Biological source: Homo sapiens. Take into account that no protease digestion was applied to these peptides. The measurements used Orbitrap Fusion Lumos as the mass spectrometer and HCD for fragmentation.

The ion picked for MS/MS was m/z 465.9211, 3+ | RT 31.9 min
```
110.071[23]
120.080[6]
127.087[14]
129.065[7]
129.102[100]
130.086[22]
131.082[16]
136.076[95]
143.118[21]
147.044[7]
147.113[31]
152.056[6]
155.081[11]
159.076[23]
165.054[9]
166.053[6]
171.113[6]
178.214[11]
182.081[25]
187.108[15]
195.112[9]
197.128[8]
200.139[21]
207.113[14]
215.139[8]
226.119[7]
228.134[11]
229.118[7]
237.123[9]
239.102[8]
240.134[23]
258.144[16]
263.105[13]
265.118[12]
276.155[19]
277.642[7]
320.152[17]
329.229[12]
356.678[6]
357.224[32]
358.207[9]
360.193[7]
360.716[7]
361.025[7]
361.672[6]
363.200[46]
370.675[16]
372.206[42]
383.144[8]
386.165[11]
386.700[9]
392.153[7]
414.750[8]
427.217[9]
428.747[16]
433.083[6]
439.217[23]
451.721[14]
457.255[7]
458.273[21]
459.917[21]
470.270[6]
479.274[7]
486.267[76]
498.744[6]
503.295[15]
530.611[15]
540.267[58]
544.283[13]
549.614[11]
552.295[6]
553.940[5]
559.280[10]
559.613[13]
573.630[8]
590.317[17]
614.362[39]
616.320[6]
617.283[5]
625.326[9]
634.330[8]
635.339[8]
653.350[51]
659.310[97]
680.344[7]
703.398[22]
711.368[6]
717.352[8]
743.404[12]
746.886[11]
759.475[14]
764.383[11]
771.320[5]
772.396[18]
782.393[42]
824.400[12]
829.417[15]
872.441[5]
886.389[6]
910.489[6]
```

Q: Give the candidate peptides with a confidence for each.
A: RTVEKELTYEK
Confidence: confident, 99%

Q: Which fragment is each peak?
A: 147.113 is y1 +K | 276.155 is y2 +E | 439.217 is y3 +Y | 540.267 is y4 +T | 653.350 is y5 +L | 782.393 is y6 +E | 910.489 is y7 +K | 357.224 is b3 +RTV | 486.267 is b4 +E | 614.362 is b5 +K | 743.404 is b6 +E | 372.206 is b6^2 | 428.747 is b7^2 +L | 479.274 is b8^2 +T | 625.326 is b10^2 +YE | 129.102 is y1-H2O | 130.086 is y1-NH3 | 258.144 is y2-H2O | 635.339 is y5-H2O | 764.383 is y6-H2O | 363.200 is b6-H2O^2 | 470.270 is b8-H2O^2 | 552.295 is b9-NH3^2 | 616.320 is b10-H2O^2 | 329.229 is a3 | 458.273 is a4 | 459.917 is precursor-H2O^3 | 197.128 is int LT-H2O | 215.139 is int LT | 229.118 is int VE | 237.123 is int TY-CO | 265.118 is int TY | 136.076 is immonium Y

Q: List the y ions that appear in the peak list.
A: y1, y2, y3, y4, y5, y6 and y7.

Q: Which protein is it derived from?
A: Serpin B6 (SERPINB6, P35237), residues 242 to 252.

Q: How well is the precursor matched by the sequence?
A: Error +0.7 ppm vs. calculated m/z 465.9208.